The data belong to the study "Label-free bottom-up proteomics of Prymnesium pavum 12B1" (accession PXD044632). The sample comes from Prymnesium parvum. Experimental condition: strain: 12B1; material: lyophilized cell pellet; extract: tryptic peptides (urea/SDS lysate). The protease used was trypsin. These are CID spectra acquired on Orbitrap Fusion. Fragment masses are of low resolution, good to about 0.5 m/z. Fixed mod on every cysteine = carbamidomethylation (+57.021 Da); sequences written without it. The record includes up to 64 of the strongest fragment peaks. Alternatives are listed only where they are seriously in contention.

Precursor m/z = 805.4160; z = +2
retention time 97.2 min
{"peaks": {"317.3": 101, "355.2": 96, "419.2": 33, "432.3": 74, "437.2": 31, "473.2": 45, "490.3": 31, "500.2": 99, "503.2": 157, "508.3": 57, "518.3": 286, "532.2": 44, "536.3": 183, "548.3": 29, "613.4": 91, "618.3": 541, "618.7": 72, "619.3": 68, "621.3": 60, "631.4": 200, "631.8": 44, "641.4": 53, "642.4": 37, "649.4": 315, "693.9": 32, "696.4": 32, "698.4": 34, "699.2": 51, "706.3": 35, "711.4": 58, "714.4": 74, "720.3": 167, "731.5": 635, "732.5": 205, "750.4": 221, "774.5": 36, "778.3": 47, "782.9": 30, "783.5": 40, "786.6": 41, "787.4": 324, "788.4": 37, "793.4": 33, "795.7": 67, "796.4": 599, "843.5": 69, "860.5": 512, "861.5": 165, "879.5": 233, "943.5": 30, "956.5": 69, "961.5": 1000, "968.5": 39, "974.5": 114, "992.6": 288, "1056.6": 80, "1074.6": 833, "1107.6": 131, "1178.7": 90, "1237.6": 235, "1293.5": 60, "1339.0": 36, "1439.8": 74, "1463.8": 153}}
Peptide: AVTTYLTELDADGLK
Confidence in the match: near certain, 99%
Mods: none; Elemental formula: C71H116N16O26; Monoisotopic mass: 1608.8247 Da; Precursor error: -4.5 ppm; Explained intensity: 78%; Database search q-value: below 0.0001; Protein's organism: Prymnesium parvum; Neutral mass: 1608.817 Da
Annotated peaks: y(9) (961.5), y(10) (1074.6), y(7) (731.5), prec-H2O 2+ (796.4), y(6) (618.3), y(8) (860.5), b(6) (649.4), b(9) (992.6), b(5)-H2O (518.3), y(11) (1237.6), b(8) (879.5), b(7) (750.4), b(6)-H2O (631.4), b(5) (536.3), y(13) 2+ (720.3), y(5) (503.2), b(14) (1463.8), b(10) (1107.6), b(9)-H2O (974.5), y(3) (317.3), b(4)-H2O (355.2), b(11) (1178.7), y(10)-H2O (1056.6), y(4) (432.3), y(13) (1439.8), y(7)-NH3 (714.4), y(8)-NH3 (843.5), b(12) (1293.5), a(5) (508.3), y(9)-H2O (943.5)